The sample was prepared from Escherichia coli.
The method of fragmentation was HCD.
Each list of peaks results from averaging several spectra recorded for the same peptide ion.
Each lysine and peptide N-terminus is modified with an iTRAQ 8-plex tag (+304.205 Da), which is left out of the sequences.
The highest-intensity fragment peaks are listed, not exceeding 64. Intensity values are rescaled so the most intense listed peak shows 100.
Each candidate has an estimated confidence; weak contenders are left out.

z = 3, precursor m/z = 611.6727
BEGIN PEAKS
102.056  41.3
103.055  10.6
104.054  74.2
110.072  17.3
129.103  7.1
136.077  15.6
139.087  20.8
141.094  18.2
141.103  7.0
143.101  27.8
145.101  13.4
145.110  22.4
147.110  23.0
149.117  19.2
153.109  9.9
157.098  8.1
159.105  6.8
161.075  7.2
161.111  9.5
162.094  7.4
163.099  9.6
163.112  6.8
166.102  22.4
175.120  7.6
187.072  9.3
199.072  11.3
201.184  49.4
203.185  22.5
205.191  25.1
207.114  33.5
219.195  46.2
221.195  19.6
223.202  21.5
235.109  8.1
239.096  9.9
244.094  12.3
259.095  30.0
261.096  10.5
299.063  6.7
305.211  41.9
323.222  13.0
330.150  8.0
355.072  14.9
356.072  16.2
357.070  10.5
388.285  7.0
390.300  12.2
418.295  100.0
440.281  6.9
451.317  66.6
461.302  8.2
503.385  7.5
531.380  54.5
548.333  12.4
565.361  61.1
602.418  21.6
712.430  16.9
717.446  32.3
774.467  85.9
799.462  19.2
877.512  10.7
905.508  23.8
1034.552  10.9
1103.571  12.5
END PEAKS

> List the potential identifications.
LLADGMESFNK
Match confidence: 99%
Alternative assignments: none in contention

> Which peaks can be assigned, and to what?
102.06	imm. E
104.05	imm. M
187.07	internal AD
207.11	internal SF-CO
235.11	internal SF
244.09	internal ADG
305.21	tag ion
390.30	a1
418.30	b1
451.32	y1
503.39	a2
531.38	b2
548.33	y2-NH3
565.36	y2
602.42	b3
712.43	y3
717.45	b4
774.47	b5
799.46	y4
877.51	a6
905.51	b6
1034.55	b7
1103.57	b8-H2O

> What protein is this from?
Fumarate hydratase class II (fumC, P05042), residues 375 to 385.

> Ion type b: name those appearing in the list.
b1, b2, b3, b4, b5, b6 and b7.

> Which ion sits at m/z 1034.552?
The peak at m/z 1034.552 comes from b7, that is, the first 7 residues (LLADGME), charge 1+.